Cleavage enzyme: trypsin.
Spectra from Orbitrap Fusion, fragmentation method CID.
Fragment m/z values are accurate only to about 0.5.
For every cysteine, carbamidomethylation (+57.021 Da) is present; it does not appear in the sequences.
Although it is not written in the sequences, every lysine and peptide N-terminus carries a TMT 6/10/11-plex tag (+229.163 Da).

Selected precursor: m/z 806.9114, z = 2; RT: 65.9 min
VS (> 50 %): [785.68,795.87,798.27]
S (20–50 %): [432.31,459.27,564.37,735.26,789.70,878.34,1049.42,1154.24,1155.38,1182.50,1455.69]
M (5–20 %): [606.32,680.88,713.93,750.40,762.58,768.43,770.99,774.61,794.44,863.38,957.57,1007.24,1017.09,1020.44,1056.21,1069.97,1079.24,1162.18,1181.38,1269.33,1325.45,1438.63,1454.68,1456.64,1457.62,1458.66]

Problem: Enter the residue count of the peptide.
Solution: The peptide is 11 residues long.

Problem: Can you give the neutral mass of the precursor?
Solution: Subtract 1.00728 from the m/z and multiply the result by 2: 1611.808 Da.

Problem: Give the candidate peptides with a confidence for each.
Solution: NDFEQGELYLR
ID confidence: confident

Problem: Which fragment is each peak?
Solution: 564.37 [y4], 750.40 [y6], 878.34 [y7], 1007.24 [y8], 1154.24 [y9], 1269.33 [y10], 459.27 [b2], 606.32 [b3], 735.26 [b4], 863.38 [b5], 1049.42 [b7], 1325.45 [b9], 1438.63 [b10], 798.27 [precursor-H2O(2+)], 1155.38 [y9 M+1]

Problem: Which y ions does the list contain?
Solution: y4, y6, y7, y8, y9 and y10.

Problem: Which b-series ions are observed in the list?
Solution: b2, b3, b4, b5, b7, b9 and b10.

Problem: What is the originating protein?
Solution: Serine beta-lactamase-like protein LACTB, mitochondrial (LACTB, P83111), residues 285 to 295.